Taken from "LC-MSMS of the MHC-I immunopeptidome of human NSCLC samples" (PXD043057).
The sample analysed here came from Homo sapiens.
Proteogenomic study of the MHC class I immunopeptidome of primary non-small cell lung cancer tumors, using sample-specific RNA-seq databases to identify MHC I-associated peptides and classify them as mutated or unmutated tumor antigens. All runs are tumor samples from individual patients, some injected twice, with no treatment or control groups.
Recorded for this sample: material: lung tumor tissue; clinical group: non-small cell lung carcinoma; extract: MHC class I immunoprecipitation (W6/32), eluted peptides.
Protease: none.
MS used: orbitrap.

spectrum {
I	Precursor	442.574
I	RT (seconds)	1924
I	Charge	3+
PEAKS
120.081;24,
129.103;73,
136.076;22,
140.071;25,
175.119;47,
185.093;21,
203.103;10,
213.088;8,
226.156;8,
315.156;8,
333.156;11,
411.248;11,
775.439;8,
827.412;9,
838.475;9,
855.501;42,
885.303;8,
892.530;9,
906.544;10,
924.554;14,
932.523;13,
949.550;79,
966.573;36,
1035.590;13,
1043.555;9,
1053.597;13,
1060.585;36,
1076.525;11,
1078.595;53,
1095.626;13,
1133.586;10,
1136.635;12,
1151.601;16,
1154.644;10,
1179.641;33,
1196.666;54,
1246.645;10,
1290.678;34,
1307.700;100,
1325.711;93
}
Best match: ETEGFRRFKR (90%)
PTMs: none
Formula: C58H92N20O16
Share of listed intensity explained: 47%
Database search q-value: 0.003
Neutral mass: 1324.700 Da
Residues the ladder does not order: G4-K9
Annotated peaks:
* 120.081 = imm F
* 175.119 = y(1)
* 203.103 = a(2)
* 213.088 = b(2)-H2O
* 892.530 = y(6)-NH3
* 949.550 = y(7)-NH3
* 966.573 = y(7)
* 1078.595 = y(8)-NH3
* 1095.626 = y(8)
* 1133.586 = b(9)-H2O
* 1151.601 = b(9)
* 1179.641 = y(9)-NH3
* 1196.666 = y(9)
* 1325.711 = parent